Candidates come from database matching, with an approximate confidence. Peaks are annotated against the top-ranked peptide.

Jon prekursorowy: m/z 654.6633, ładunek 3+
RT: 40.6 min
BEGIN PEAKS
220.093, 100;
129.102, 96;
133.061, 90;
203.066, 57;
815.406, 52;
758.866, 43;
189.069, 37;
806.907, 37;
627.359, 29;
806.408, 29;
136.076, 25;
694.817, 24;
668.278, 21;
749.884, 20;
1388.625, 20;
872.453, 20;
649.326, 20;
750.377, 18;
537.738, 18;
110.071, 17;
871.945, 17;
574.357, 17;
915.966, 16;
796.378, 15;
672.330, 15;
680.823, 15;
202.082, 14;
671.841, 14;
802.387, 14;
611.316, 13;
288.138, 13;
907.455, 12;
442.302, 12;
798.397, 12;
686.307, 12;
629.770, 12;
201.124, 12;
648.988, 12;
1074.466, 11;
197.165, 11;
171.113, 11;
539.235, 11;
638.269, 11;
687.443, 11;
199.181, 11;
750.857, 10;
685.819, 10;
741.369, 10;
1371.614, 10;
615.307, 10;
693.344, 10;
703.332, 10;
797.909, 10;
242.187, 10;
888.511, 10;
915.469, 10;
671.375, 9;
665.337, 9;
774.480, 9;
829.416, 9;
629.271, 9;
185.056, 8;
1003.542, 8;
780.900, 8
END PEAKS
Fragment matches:
- y2, 220.093
- y1, 133.061
- y2-NH3, 203.066
- b14²⁺, 815.406
- b13²⁺, 758.866
- b2, 189.069
- b14-H2O²⁺ iso1, 806.907
- b14-H2O²⁺, 806.408
- immonium Y, 136.076
- b12²⁺, 694.817
- b6, 668.278
- b12, 1388.625
- b15²⁺ iso1, 872.453
- precursor-NH3³⁺ iso1, 649.326
- b9²⁺, 537.738
- immonium H, 110.071
- b15²⁺, 871.945
- y5, 574.357
- y16²⁺, 915.966
- b7, 796.378
- y2-H2O, 202.082
- b3, 288.138
- y16-NH3²⁺, 907.455
- internal SLKI, 442.302
- b12-NH3²⁺, 686.307
- b11-H2O²⁺ iso1, 629.770
- internal SL, 201.124
- precursor-NH3³⁺, 648.988
- b9, 1074.466
- b5, 539.235
- b11²⁺, 638.269
- y6, 687.443
- b12-H2O²⁺, 685.819
- b12-NH3, 1371.614
- internal LK, 242.187
- y8, 888.511
- b16²⁺, 915.469
- y7, 774.480
- y14-NH3²⁺, 829.416
- b11-H2O²⁺, 629.271
- y9, 1003.542
- y13²⁺, 780.900
Best match: MGVNHEKYDNSLKIISN - 99%
Chemical formula: C84H136N24O28S; Calculated mass: 1960.9677 Da; Mass error: +0.2 ppm; Matched intensity: 71%; Cleavages seen: 16 of 16; From protein: Glyceraldehyde-3-phosphate dehydrogenase (GAPDH, P04406); Species: Homo sapiens; Measured neutral mass: 1960.968 Da; Stretches of unproven order: none

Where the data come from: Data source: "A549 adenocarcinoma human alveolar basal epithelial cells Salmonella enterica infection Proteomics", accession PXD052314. The study covers Escherichia coli and Homo sapiens. Recorded for this sample: strain: A549; material: cells. These are peptides measured without any protease digest. Mass spectrometer: Orbitrap Exploris 480. Fragmentation method: HCD.